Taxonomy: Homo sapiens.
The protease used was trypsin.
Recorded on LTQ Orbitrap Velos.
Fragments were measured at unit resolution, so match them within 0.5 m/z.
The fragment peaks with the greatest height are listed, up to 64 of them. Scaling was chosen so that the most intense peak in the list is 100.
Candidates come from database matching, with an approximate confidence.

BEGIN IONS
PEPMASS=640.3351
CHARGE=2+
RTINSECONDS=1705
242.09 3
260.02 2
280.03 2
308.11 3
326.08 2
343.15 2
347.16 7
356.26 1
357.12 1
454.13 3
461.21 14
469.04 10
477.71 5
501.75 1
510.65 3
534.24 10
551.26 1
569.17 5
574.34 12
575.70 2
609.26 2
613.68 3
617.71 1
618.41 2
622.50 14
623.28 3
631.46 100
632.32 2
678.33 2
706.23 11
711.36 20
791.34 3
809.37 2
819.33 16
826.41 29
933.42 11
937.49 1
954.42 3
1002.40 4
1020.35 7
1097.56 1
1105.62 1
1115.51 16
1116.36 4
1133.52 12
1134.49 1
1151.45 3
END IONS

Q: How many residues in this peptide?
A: Its length is 11 residues.

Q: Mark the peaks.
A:
m/z 461.21: y4
m/z 574.34: y5
m/z 469.04: y8++
m/z 575.70: y10++
m/z 343.15: b3
m/z 706.23: b6
m/z 819.33: b7
m/z 1133.52: b10
m/z 326.08: b3-NH3
m/z 1002.40: b9-NH3
m/z 1115.51: b10-H2O
m/z 678.33: a6
m/z 791.34: a7
m/z 631.46: prec-H2O++
m/z 1116.36: b10-H2O isotope
m/z 1134.49: b10 isotope

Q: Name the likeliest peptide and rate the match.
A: EGRYTVLAENK - firm

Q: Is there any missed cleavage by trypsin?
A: 1, namely after R3.

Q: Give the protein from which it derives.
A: Splicing factor, suppressor of white-apricot homolog (SFSWAP, Q12872), residues 262 to 272.